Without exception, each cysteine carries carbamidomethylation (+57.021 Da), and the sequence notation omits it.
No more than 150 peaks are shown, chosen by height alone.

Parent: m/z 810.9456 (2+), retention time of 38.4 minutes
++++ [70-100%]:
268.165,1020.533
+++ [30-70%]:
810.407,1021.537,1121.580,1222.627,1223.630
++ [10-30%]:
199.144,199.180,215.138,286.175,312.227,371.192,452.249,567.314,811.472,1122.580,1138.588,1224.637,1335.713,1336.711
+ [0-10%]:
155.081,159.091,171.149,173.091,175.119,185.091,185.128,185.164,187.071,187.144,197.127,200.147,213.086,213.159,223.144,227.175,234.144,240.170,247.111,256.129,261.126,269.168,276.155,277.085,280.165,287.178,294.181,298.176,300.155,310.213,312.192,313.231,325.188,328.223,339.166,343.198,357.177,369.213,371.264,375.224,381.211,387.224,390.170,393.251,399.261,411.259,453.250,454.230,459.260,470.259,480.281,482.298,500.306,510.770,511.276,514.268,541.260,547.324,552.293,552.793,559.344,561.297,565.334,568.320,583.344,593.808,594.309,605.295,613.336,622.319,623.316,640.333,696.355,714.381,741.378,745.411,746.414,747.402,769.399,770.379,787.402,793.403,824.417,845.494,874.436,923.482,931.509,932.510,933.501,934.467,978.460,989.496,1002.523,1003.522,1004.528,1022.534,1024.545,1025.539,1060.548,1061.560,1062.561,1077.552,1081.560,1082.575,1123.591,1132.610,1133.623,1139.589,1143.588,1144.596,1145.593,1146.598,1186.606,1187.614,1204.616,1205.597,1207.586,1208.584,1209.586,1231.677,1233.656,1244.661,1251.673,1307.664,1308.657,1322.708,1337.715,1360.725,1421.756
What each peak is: 234.144 -> y2 | 381.211 -> y3 | 480.281 -> y4 | 567.314 -> y5 | 696.355 -> y6 | 923.482 -> y8 | 1020.533 -> y9 | 510.770 -> y9^2+ | 1121.580 -> y10 | 561.297 -> y10^2+ | 1222.627 -> y11 | 1335.713 -> y12 | 173.091 -> b2 | 286.175 -> b3 | 399.261 -> b4 | 500.306 -> b5 | 1002.523 -> y9-H2O | 552.293 -> y10-H2O^2+ | 1204.616 -> y11-H2O | 1205.597 -> y11-NH3 | 155.081 -> b2-H2O | 268.165 -> b3-H2O | 482.298 -> b5-H2O | 583.344 -> b6-H2O | 371.264 -> a4 | 187.144 -> int TI-CO | 197.127 -> int TI-H2O | 199.180 -> int II-CO | 215.138 -> int TI | 227.175 -> int II | 294.181 -> int TPL-H2O | 300.155 -> int TTP | 310.213 -> int TII-H2O | 312.192 -> int TPL | 325.188 -> int PLN | 328.223 -> int TII | 339.166 -> int LNE-H2O | 357.177 -> int LNE | 454.230 -> int PLNE | 541.260 -> int PLNES | 640.333 -> int PLNESV | 269.168 -> b3-H2O M+1 | 287.178 -> b3 M+1 | 511.276 -> y9^2+ M+1 | 552.793 -> y10-H2O^2+ M+1 | 568.320 -> y5 M+1 | 1021.537 -> y9 M+1 | 1022.534 -> y9 M+2 | 1122.580 -> y10 M+1 | 1123.591 -> y10 M+2 | 1223.630 -> y11 M+1 | 1224.637 -> y11 M+2 | 1336.711 -> y12 M+1 | 1337.715 -> y12 M+2
Leading candidate: ATIITTPLNESVFSK
Match confidence: firm, 99%
Calculated mass: 1619.8770 Da
Precursor error: -0.2 ppm
Share of listed intensity explained: 59%
Cleavages seen: 11 of 14
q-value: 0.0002

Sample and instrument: Sampled organism(s): Nicotiana benthamiana. Sample details: material: leaf; treatment: biotin labelling; time: 30 min; extract: streptavidin enrichment of biotinylated proteins. The peptides result from digestion with trypsin. Precursors were fragmented using HCD; instrument: Q Exactive.